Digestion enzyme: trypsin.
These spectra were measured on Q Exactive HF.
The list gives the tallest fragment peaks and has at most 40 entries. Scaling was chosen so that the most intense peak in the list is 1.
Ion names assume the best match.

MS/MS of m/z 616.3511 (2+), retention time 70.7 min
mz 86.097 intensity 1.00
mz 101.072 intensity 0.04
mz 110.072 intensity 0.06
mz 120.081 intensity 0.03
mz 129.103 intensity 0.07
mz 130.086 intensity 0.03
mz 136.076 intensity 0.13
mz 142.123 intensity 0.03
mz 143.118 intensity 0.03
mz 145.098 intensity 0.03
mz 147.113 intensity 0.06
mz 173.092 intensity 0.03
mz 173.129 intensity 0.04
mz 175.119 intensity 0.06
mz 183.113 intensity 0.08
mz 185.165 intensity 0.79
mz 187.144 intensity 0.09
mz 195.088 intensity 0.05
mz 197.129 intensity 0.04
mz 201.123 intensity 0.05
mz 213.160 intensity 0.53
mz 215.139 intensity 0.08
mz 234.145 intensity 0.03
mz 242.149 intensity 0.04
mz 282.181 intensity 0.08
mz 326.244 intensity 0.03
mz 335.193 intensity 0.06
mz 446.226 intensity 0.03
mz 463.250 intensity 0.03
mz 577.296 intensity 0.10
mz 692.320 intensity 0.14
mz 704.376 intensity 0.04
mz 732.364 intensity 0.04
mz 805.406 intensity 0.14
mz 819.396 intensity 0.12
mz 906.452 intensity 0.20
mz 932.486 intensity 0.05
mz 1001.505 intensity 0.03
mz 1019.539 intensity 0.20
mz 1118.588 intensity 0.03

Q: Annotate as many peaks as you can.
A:
147.113  y1+ +K
234.145  y2+ +S
335.193  y3+ +T
463.250  y4+ +Q
577.296  y5+ +N
692.320  y6+ +D
805.406  y7+ +I
906.452  y8+ +T
1019.539  y9+ +L
213.160  b2+ +IV
326.244  b3+ +L
129.103  y1-H2O+
130.086  y1-NH3+
446.226  y4-NH3+
185.165  a2+
187.144  internal LT-CO
197.129  internal LT-H2O
215.139  internal LT
86.097  immonium L/I
101.072  immonium Q

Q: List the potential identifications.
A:
1. IVLTIDNQTSK | very high

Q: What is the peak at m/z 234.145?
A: The ion y2+ accounts for m/z 234.145: the last 2 residues (SK), charge 1+.

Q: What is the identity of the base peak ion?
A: The annotation at m/z 86.097 is immonium L/I, which stands for the immonium ion of leucine or isoleucine.

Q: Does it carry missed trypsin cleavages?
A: The peptide contains none.